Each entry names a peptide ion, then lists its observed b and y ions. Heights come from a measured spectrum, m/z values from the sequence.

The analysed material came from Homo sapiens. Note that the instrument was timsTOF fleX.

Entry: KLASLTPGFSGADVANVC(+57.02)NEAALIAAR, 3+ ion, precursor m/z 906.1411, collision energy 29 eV
1372.7002[0.33] (y13)
1344.7158[0.25] (b14)
1301.6631[0.08] (y12)
1245.6473[0.57] (b13)
1236.1335[0.23] (b25²⁺)
1202.5999[0.48] (y24²⁺)
1200.6150[0.53] (b24²⁺)
1187.6201[0.61] (y11)
1159.0839[0.54] (y23²⁺)
1144.0730[0.33] (b23²⁺)
1130.6205[0.40] (b12)
1088.5518[0.61] (y10)
1087.5310[0.44] (b22²⁺)
1059.5834[0.54] (b11)
1052.0181[0.27] (y21²⁺)
1052.0125[0.43] (b21²⁺)
1002.5618[0.25] (b10)
951.9725[0.46] (b19²⁺)
928.5211[0.34] (y9)
901.4467[0.99] (y18²⁺)
814.9358[0.57] (b17²⁺)
814.4781[0.48] (y8)
765.4016[0.47] (b16²⁺)
708.3801[0.58] (b15²⁺)
686.8537[0.73] (y13²⁺)
685.4355[0.52] (y7)
672.8615[0.40] (b14²⁺)
651.3351[0.60] (y12²⁺)
614.3984[0.55] (y6)
614.3872[0.61] (b6)
594.3137[0.58] (y11²⁺)
565.8138[0.86] (b12²⁺)
543.3613[1.00] (y5)
513.3395[0.55] (b5)
430.2773[0.94] (y4)
317.1932[0.59] (y3)

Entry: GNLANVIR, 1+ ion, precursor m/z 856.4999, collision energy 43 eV
685.4355[0.27] (y6)
682.3882[0.07] (b7)
572.3515[0.32] (y5)
569.3042[1.00] (b6)
501.3144[0.14] (y4)
470.2358[0.44] (b5)
387.2714[0.32] (y3)
356.1928[0.28] (b4)
285.1557[0.68] (b3)